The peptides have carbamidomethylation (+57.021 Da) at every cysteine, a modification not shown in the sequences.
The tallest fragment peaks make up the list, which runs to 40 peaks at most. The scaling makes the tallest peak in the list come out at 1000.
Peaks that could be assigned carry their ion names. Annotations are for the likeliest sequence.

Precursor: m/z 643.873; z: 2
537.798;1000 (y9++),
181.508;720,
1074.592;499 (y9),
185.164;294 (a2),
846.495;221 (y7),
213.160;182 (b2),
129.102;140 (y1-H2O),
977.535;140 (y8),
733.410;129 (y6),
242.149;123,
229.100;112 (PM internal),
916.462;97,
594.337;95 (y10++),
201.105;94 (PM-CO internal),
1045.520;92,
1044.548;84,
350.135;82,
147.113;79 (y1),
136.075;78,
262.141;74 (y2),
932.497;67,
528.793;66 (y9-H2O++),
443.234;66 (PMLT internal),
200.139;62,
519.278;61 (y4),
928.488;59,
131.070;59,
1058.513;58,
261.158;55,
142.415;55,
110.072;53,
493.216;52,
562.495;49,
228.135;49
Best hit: VLPMLTIKEDK (99%)
Mods: none
Molecular formula: C58H103N13O17S
Intensity explained: 63%
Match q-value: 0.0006
Precursor neutral mass: 1285.731 Da
Cleavage: one end was not made by the enzyme
Order not fixed by the main ion series: T6-I7, K8-E9

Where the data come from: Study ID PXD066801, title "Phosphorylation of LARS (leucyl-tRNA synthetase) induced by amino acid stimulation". The sample analysed here came from Homo sapiens. HEK293T cells transfected with FLAG-LARS; RIPA lysis, anti-FLAG resin pull-down, SDS-PAGE, in-gel trypsin digestion of LARS band, graphite desalting; label-free LC-MS/MS on Orbitrap Eclipse. Digestion of the proteins employed trypsin. Spectrometer: Orbitrap Eclipse.